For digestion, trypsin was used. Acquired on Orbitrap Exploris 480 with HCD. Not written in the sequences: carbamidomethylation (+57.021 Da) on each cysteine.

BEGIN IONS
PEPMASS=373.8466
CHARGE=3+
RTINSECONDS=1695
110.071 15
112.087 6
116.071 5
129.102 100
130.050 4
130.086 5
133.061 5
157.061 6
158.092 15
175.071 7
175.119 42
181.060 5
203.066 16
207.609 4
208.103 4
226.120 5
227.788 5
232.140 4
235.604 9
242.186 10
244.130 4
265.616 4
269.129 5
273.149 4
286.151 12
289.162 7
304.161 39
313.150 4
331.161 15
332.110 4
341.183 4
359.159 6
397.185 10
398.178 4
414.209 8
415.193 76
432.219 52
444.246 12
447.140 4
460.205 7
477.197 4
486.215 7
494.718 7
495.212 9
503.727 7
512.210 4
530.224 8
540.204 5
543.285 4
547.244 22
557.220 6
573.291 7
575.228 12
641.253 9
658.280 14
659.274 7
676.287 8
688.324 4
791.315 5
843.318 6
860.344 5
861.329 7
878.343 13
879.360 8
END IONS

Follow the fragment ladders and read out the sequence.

The precursor at m/z 373.8466, charge 3+, has a neutral mass of 1118.518 Da.

Starting from water plus a proton (19.018), the y series reads from the C-terminus:
y1 175.119: +156.101 = R
y2 304.161: +129.042 = E
y3 432.219: +128.058 = Q
y4 547.244: +115.025 = D
y5 676.287: +129.043 = E
y6 791.315: +115.028 = D
y7 878.343: +87.028 = S
MH+ minus the last y ion: 241.18 = a gap, perhaps K + L/I

b ladder, starting at 1.007 for a proton, read from the N-terminus:
b2 242.186: +241.179 = a gap, perhaps K + L/I
b4 444.246: +202.060 = a gap, perhaps A + M, or D + S
b5 573.291: +129.045 = E
b6 688.324: +115.033 = D
Delta (MH+ - H2O - last b): 413.19 = a stretch of undetermined residues

Reading, N- to C-terminus: [241.179]SDEDQER (unresolved stretches are given as masses).

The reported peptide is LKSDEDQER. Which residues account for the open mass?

241.179 = LK (calculated 241.179)
Whole peptide: calculated 1118.520 Da, measured 1118.518.

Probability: 0.99
Annotation:
  112.087 imm. R-NH3
  158.092 y1-NH3
  175.071 int. SD-CO
  175.119 y1
  203.066 int. SD
  207.609 y3-H2O^2
  208.103 y3-NH3^2
  242.186 b2
  265.616 y4-NH3^2
  286.151 y2-H2O
  304.161 y2
  313.150 int. KSD-H2O
  331.161 int. KSD
  332.110 int. SDE
  414.209 y3-H2O
  415.193 y3-NH3
  432.219 y3
  444.246 b4
  460.205 int. KSDE
  494.718 y8-H2O^2
  495.212 y8-NH3^2
  503.727 y8^2
  530.224 y4-NH3
  547.244 y4
  573.291 b5
  658.280 y5-H2O
  676.287 y5
  688.324 b6
  791.315 y6
  860.344 y7-H2O
  861.329 y7-NH3
  878.343 y7